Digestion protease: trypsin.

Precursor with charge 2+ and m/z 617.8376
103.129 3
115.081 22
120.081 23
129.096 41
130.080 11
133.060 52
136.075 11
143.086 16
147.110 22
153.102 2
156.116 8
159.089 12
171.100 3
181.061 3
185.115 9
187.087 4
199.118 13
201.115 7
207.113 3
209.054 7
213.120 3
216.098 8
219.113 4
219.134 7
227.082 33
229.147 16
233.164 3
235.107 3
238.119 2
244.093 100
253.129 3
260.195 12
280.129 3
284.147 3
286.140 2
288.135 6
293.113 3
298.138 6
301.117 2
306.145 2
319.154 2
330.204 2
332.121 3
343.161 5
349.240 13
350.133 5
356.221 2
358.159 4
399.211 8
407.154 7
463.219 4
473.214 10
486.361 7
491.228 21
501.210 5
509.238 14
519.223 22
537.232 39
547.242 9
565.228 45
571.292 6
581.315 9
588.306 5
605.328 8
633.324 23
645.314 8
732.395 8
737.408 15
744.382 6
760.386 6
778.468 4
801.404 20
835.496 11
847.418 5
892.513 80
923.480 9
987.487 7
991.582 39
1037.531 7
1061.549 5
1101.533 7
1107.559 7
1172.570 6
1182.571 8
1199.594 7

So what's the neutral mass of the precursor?
Applying (m/z − 1.00728) × 2 yields 1233.661 Da.

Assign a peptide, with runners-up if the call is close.
* DQVGGYELLIK (confidence 0.99)

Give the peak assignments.
| m/z | ion |
|---|---|
| 136.08 | imm Y |
| 147.11 | y1 |
| 216.10 | a2 |
| 244.09 | b2 |
| 260.20 | y2 |
| 343.16 | b3 |
| 350.13 | GYE internal |
| 407.15 | GGYE internal |
| 463.22 | GYEL internal |
| 486.36 | y4 |
| 778.47 | y6 |
| 835.50 | y7 |
| 892.51 | y8 |
| 991.58 | y9 |

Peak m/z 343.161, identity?
The peak at m/z 343.161 is b3: the first 3 residues (DQV), charge 1+.

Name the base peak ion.
m/z 244.093 represents b2, namely the first 2 residues (DQ), charge 1+.

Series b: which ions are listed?
b2 and b3.

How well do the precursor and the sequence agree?
The calculated value is m/z 617.8375, and the resulting error is +0.1 ppm.